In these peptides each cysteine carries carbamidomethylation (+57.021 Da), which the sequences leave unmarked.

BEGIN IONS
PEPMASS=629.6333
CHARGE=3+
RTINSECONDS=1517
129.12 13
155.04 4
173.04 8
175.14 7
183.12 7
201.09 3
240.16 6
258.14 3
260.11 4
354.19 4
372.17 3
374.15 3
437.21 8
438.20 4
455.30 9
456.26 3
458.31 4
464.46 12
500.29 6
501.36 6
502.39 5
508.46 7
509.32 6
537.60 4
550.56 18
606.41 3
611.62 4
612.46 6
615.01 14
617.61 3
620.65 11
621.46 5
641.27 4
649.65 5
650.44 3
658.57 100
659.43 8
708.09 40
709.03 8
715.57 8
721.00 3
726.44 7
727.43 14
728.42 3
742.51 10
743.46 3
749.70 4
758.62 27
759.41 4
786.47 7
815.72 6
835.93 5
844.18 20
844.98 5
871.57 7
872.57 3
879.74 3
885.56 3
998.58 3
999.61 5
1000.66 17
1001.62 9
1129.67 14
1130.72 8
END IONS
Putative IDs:
  EAGNTVSEGDELARPGER (0.99)
Calculated mass: 1885.8766 Da | Precursor error: +0.8 ppm | Explained intensity: 52% | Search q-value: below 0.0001 | Order taken from the database: E1-A2, G9-D10, E11-R14, P15-E17
Assignments:
658.57  y12(2+)
708.09  y13(2+)
758.62  y14(2+)
844.18  y16(2+)
550.56  y10(2+)
615.01  y11(2+)
464.46  y8(2+)
455.30  b5-H2O or y8-H2O(2+)
173.04  a2
715.57  b14(2+)
183.12  b2-H2O
175.14  y1
240.16  b3-H2O
458.31  y4
641.27  b7-H2O
354.19  b4-H2O
258.14  b3
372.17  b4
201.09  b2

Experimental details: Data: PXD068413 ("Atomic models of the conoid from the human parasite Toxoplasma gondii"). The sample material stems from Toxoplasma gondii. The protease used was trypsin. Measured on Orbitrap Eclipse. Fragment masses are of low resolution, good to about 0.5 m/z.